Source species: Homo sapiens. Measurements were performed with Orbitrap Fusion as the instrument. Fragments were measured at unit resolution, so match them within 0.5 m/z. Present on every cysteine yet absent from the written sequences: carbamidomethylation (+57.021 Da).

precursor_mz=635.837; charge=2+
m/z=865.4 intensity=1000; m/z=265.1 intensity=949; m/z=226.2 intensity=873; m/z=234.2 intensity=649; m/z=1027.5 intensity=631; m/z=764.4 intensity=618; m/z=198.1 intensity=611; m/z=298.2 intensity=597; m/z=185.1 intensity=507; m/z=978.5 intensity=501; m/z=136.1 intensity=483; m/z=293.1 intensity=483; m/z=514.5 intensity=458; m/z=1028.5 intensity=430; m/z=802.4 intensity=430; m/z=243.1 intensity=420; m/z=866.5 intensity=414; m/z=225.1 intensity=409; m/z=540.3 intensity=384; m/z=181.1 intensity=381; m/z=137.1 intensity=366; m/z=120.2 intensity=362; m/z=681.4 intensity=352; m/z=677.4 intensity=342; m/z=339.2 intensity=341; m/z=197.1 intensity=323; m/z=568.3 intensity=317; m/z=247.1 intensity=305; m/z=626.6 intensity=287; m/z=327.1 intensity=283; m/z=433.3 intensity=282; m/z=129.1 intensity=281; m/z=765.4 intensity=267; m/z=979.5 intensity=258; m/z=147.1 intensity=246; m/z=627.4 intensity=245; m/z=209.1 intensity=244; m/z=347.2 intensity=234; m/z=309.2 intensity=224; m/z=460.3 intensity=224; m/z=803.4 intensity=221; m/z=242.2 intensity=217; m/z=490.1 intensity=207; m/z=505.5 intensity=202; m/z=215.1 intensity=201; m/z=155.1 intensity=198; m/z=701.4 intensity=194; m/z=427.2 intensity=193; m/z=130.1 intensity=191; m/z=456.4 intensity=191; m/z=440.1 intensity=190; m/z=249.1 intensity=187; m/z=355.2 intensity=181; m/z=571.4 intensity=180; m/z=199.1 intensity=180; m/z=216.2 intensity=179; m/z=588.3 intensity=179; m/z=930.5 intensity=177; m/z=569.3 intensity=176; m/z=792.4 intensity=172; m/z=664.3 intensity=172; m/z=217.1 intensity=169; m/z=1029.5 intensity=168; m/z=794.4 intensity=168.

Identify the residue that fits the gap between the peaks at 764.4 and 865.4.
A gap of 101.0 fits threonine (T), residue mass 101.0.

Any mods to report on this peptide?
Yes, this peptide carries a heavy SILAC label on R10.

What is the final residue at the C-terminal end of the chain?
Residue: arginine (R).

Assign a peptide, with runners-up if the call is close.
EYLTSHLEIR(+10)
Confidence: 99%

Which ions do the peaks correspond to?
185.1 is y1 | 298.2 is y2 | 427.2 is y3 | 540.3 is y4 | 677.4 is y5 | 339.2 is y5^2 | 764.4 is y6 | 865.4 is y7 | 433.3 is y7^2 | 978.5 is y8 | 571.4 is y9^2 | 293.1 is b2 | 265.1 is a2 | 136.1 is immonium Y | 765.4 is y6 isotope | 866.5 is y7 isotope | 979.5 is y8 isotope

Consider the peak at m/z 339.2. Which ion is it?
m/z: 339.2 | Ion: y5^2 | Description: the last 5 residues (HLEIR), charge 2+

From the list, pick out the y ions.
y1, y2, y3, y4, y5, y6, y7, y8 and y9.

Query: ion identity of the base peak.
The peak at m/z 865.4 is y7: the last 7 residues (TSHLEIR), charge 1+.